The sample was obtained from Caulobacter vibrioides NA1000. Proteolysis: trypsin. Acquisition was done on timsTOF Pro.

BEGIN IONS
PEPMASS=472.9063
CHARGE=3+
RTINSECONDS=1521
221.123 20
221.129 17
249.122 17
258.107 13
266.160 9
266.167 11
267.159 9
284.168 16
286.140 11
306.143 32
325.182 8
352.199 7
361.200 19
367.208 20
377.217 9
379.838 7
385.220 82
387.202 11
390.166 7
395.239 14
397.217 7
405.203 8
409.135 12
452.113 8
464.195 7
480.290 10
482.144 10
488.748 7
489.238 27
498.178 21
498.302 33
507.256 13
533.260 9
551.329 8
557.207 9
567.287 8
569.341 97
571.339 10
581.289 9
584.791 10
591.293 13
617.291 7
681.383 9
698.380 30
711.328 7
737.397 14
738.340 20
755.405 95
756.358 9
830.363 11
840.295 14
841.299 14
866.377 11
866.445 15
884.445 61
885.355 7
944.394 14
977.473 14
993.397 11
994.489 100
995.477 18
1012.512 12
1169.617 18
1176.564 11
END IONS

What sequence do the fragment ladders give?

Neutral mass 1415.697 Da (precursor m/z 472.9063, 3+).

Stepping through the y ions from the C-terminus, beginning from water plus a proton (19.018):
y2 284.168: +265.150 = tentatively H + K, order unknown
y3 385.220: +101.052 = T
y4 498.302: +113.082 = L/I
y5 569.341: +71.039 = A
y6 698.380: +129.039 = E
y7 755.405: +57.025 = G
y8 884.445: +129.040 = E
y9 1012.512: +128.067 = Q
From the final y ion to the whole peptide (MH+): 404.19 = residues left unassigned

In the b series, reading runs from the N-terminus and begins at a proton (1.007):
b2 249.122: +248.115 = tentatively F + T, order unknown
b3 306.143: +57.021 = G

Between the cleavages of b 306.143 and y 1012.512, by the precursor mass: 99.06 = V

Result: [gap 248.115]GVQEGEALT[gap 265.150], incomplete where a mass is shown. Read L as L or I.

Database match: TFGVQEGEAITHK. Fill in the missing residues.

TF accounts for the 248.115 gap (calc. 248.116).
HK accounts for the 265.150 gap (calc. 265.154).
The whole peptide comes to 1415.704 Da, against 1415.697 measured.

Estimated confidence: high, 99%
Peak annotations: 221.129 = a2 | 249.122 = b2 | 258.107 = int QE | 266.160 = y2-H2O | 284.168 = y2 | 306.143 = b3 | 352.199 = int ITH | 367.208 = y3-H2O | 385.220 = y3 | 387.202 = b4-H2O | 480.290 = y4-H2O | 498.302 = y4 | 551.329 = y5-H2O | 569.341 = y5 | 584.791 = y11^2 | 698.380 = y6 | 737.397 = y7-H2O | 755.405 = y7 | 830.363 = b8-H2O | 866.445 = y8-H2O | 884.445 = y8 | 994.489 = y9-H2O | 995.477 = y9-NH3 | 1012.512 = y9